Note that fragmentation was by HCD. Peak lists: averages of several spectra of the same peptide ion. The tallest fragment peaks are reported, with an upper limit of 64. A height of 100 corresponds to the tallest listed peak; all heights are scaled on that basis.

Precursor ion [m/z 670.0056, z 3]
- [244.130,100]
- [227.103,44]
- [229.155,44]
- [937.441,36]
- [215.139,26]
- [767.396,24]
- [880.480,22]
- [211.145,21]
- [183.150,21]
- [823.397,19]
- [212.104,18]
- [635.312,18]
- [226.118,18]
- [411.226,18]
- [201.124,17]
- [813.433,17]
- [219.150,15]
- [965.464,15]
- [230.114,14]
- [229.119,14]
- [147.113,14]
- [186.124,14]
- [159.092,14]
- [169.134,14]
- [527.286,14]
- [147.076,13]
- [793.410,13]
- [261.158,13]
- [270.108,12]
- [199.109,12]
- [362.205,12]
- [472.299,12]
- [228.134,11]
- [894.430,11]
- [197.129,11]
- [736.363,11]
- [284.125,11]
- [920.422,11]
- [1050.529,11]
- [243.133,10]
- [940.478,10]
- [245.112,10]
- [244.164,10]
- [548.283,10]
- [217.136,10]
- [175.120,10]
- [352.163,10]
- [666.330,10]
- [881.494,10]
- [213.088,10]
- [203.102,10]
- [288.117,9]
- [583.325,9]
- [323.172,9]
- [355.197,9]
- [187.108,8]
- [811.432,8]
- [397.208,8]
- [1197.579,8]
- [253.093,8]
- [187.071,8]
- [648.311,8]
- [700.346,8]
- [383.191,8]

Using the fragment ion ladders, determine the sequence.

Given a precursor m/z of 670.0056 and a charge of 3+, the neutral mass equals 2006.995 Da.

The y series is read from the C-terminus and starts from water plus a proton (19.018):
y1 147.113: +128.095 = K
y2 261.158: +114.045 = N
y3 362.205: +101.047 = T
y4 548.283: +186.078 = W
y5 635.312: +87.029 = S
y6 736.363: +101.051 = T
y7 823.397: +87.034 = S
y8 937.441: +114.044 = N
y9 1050.529: +113.088 = L/I
y10 1197.579: +147.050 = F
Subtracting the last y ion from MH+: 810.42 = a gap (residues unknown)

b ions: N-terminus first, starting mass one proton (1.007):
b? 187.071: +186.064 = possibly W, or A + D, or E + G (order not shown)
b? 288.117: +101.046 = T
b? 811.432: +523.315 = a gap (residues unknown)

Together the steps give {186.064}T{523.315}FLNSTSWTNK, with each open stretch written as its mass. Leu and Ile weigh the same, so both are written L.

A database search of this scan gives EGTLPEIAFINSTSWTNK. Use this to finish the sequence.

186.064 Da is EG, whose residues add up to 186.064.
523.315 Da is LPEIA, whose residues add up to 523.301.
Total: 2006.995 Da calculated, 2006.995 Da from the precursor.

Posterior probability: 0.99
Assigned peaks:
147.113 y1
159.092 imm W
187.071 b2
244.130 y2-NH3
261.158 y2
270.108 b3-H2O
288.117 b3
362.205 y3
383.191 b4-H2O
411.226 int(PEIA)
548.283 y4
635.312 y5
736.363 y6
793.410 b8-H2O
811.432 b8
823.397 y7
920.422 y8-NH3
937.441 y8
940.478 b9-H2O
1050.529 y9
1197.579 y10